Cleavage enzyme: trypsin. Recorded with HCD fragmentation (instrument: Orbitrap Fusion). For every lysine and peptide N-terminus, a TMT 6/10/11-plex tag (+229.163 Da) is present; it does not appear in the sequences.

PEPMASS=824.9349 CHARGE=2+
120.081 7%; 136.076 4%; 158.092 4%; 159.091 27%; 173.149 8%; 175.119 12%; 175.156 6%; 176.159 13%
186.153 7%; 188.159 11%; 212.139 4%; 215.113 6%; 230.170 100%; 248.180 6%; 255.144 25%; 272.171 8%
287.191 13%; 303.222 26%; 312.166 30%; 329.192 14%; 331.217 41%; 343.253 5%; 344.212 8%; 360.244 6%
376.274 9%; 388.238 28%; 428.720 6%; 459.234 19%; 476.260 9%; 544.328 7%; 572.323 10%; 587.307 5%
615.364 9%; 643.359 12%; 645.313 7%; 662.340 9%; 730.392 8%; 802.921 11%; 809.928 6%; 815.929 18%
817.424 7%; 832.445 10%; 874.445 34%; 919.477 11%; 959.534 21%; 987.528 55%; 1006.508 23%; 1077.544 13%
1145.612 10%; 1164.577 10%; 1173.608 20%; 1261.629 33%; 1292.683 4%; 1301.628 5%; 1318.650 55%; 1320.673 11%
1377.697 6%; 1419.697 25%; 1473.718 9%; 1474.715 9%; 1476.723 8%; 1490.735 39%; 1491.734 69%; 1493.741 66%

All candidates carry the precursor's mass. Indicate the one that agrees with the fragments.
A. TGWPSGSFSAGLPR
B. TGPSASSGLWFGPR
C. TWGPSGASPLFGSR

B
Number of matched b and y ions: 7 for A, 23 for B and 3 for C.

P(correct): 0.99
Identified fragments: imm F = 120.081, y1-NH3 = 158.092, imm W = 159.091, y1 = 175.119, tag ion = 230.170, y2-NH3 = 255.144, y2 = 272.171, a1 = 303.222, y3-NH3 = 312.166, y3 = 329.192, b1 = 331.217, a2 = 360.244, b2 = 388.238, y4-NH3 = 459.234, y4 = 476.260, a4 = 544.328, b4 = 572.323, a5 = 615.364, b5 = 643.359, y5-NH3 = 645.313, y5 = 662.340, b6 = 730.392, precursor-H2O++ = 815.929, b7 = 817.424, y7 = 832.445, b8 = 874.445, y8 = 919.477, a9 = 959.534, b9 = 987.528, y9 = 1006.508, y10 = 1077.544, a10 = 1145.612, y11 = 1164.577, b10 = 1173.608, y12 = 1261.629, a11 = 1292.683, y13-NH3 = 1301.628, y13 = 1318.650, b11 = 1320.673, b12 = 1377.697